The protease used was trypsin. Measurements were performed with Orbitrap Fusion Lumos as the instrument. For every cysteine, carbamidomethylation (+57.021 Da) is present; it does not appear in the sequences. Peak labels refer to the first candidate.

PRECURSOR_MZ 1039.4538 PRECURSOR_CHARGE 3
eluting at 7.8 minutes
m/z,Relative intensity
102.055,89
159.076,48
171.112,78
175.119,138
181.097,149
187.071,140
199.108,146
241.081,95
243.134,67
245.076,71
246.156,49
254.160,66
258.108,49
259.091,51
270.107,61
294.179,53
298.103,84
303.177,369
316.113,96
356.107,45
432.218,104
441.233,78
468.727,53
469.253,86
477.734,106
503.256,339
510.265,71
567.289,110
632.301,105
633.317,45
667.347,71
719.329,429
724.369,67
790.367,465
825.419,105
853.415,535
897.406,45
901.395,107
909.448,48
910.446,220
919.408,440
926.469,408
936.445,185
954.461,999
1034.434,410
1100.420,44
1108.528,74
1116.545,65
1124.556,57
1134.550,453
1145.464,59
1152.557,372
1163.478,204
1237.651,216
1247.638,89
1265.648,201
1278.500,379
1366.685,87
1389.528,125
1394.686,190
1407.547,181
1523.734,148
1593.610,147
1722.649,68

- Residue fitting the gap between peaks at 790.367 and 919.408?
  A gap of 129.041 fits glutamate (E), residue mass 129.043.

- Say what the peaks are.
  * 102.055 = imm E
* 159.076 = AS internal
* 171.112 = PT-CO internal
* 175.119 = y1
* 181.097 = PT-H2O internal
* 187.071 = GE internal
* 199.108 = PT internal
* 241.081 = EE-H2O internal
* 243.134 = IE internal
* 245.076 = ED internal
* 246.156 = y2
* 254.160 = b2
* 258.108 = AEG internal
* 259.091 = EE internal
* 298.103 = EEG-H2O internal
* 303.177 = y3
* 316.113 = EEG internal
* 432.218 = y4
* 441.233 = PTIE internal
* 468.727 = b10-H2O++
* 469.253 = b5
* 477.734 = b10++
* 503.256 = y5
* 632.301 = y6
* 667.347 = b7
* 719.329 = y7
* 724.369 = b8
* 790.367 = y8
* 825.419 = a9
* 853.415 = b9
* 901.395 = y9-H2O
* 919.408 = y9
* 926.469 = a10
* 936.445 = b10-H2O
* 954.461 = b10
* 1034.434 = y10
* 1134.550 = b12-H2O
* 1145.464 = y11-H2O
* 1152.557 = b12
* 1163.478 = y11
* 1237.651 = a13
* 1247.638 = b13-H2O
* 1265.648 = b13
* 1278.500 = y12
* 1366.685 = a14
* 1389.528 = y13-H2O
* 1394.686 = b14
* 1407.547 = y13
* 1523.734 = b15
* 1593.610 = y15
* 1722.649 = y16

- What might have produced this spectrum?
  RPGASPTGETPTIEEGEEDEDEASEAEGAR [0.99]

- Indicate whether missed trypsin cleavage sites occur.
  No missed cleavages.

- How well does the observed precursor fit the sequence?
  By calculation the m/z is 1039.4519, which means an error of +1.9 ppm.

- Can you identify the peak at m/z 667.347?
  m/z 667.347 is assigned as b7, that is, the first 7 residues (RPGASPT), charge 1+.

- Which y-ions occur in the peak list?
  y1, y2, y3, y4, y5, y6, y7, y8, y9, y10, y11, y12, y13, y15 and y16.